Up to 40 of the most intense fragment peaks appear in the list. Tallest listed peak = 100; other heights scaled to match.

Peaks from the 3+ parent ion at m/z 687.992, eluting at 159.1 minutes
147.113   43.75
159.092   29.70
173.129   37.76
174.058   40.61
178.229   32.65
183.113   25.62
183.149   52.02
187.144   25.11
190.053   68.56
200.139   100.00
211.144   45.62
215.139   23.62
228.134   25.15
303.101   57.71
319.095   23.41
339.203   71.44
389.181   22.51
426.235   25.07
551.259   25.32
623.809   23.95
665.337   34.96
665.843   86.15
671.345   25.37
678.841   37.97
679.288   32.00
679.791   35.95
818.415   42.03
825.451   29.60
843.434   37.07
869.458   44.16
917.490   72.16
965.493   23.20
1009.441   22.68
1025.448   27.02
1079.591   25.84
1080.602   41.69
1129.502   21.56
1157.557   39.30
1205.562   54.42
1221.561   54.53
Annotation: y1 at 147.113 | y8 at 1025.448 | y10 at 1221.561 | b1 at 174.058 | b2 at 303.101 | y10-CH4SO at 1157.557
Proposed sequence: (+42.01)-MELSPLQPVNENM(+15.99)LM(+15.99)NK - 75%; else (+42.01)-M(+15.99)ELSPLQPVNENM(+15.99)LMNK - 10%; else (+42.01)-M(+15.99)ELSPLQPVNENMLM(+15.99)NK - 5%
The doubt is over which residue is modified.
Protein: DNA topoisomerase 2-alpha (Top2a, Q01320)
Precursor neutral mass: 2060.954 Da

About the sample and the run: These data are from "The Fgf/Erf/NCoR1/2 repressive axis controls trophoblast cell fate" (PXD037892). Source organism: Mus musculus. The digestion used trypsin. These are HCD spectra.